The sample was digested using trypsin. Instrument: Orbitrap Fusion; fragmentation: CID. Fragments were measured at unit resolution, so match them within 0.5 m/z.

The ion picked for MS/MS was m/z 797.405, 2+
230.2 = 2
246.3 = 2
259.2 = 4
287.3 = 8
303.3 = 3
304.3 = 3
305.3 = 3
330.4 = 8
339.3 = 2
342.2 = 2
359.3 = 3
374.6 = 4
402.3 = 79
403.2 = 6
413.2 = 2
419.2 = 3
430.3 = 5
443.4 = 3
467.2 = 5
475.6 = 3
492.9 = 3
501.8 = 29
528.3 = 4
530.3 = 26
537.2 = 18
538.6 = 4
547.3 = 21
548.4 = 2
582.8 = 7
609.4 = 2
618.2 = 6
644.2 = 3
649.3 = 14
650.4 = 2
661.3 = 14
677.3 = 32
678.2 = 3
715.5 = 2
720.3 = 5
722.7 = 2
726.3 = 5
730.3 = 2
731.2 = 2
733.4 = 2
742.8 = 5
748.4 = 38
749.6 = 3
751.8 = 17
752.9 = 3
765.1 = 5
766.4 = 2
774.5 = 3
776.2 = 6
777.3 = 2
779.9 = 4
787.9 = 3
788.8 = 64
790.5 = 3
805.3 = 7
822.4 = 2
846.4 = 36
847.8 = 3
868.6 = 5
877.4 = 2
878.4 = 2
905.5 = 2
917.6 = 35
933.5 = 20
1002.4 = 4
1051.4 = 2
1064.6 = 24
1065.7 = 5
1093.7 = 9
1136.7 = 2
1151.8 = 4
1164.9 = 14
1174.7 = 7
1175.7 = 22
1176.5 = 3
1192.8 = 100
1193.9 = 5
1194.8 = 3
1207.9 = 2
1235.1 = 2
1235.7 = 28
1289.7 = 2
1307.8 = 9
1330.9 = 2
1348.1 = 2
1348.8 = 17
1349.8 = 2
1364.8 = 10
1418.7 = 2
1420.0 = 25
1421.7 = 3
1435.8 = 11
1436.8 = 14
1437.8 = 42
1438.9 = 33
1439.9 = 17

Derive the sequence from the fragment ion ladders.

The neutral mass of the precursor (m/z 797.405, 2+) is 1592.795 Da.

The y series goes from the C-terminus, and its starting value is water plus a proton (19.018):
y2 246.3: +227.3 = a gap consistent with A + R, or L/I + N, or Q + V
y3 359.3: +113.0 = L/I
y4 430.3: +71.0 = A
y6 661.3: +231.0 = a gap consistent with A + C(+57.02)
y8 846.4: +185.1 = a gap consistent with A + N, or G + Q
y9 917.6: +71.2 = A
y10 1064.6: +147.0 = F
y11 1192.8: +128.2 = Q
y12 1307.8: +115.0 = D
Gap between the last y ion and the whole peptide (MH+): 286.0 = G with the terminal +229.16

b series from the N-terminal end, starting value H+ (1.007):
b1 287.3: +286.3 = G with the terminal +229.16
b2 402.3: +115.0 = D
b3 530.3: +128.0 = Q
b4 677.3: +147.0 = F
b5 748.4: +71.1 = A
b7 933.5: +185.1 = a gap consistent with A + N, or G + Q
b8 1093.7: +160.2 = C(+57.02)
b9 1164.9: +71.2 = A
b10 1235.7: +70.8 = A
b11 1348.8: +113.1 = L/I
b12 1420.0: +71.2 = A
Step from the last b ion to MH+ less water: 155.8 = R

Reading, N- to C-terminus: [TMT6plex]-GDQFA[gap 185.1]C[Carbamidomethyl]AALAR (unresolved stretches are given as masses). Read L as L or I.

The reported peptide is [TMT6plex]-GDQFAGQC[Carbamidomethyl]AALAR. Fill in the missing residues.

GQ accounts for the 185.1 gap (calc. 185.080).
Calculated mass 1592.793 Da; observed 1592.795 Da.

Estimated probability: 99%
Identified fragments:
m/z 246.3: y2
m/z 259.2: a1
m/z 287.3: b1
m/z 342.2: y3-NH3
m/z 359.3: y3
m/z 402.3: b2
m/z 403.2: b2 M+1
m/z 430.3: y4
m/z 530.3: b3
m/z 649.3: a4
m/z 661.3: y6
m/z 677.3: b4
m/z 678.2: b4 M+1
m/z 748.4: b5
m/z 749.6: b5 M+1
m/z 788.8: precursor-H2O^2+
m/z 846.4: y8
m/z 917.6: y9
m/z 933.5: b7
m/z 1064.6: y10
m/z 1065.7: y10 M+1
m/z 1093.7: b8
m/z 1164.9: b9
m/z 1174.7: y11-H2O
m/z 1175.7: y11-NH3
m/z 1176.5: y11-NH3 M+1
m/z 1192.8: y11
m/z 1193.9: y11 M+1
m/z 1235.7: b10
m/z 1289.7: y12-H2O
m/z 1307.8: y12
m/z 1348.8: b11
m/z 1349.8: b11 M+1
m/z 1420.0: b12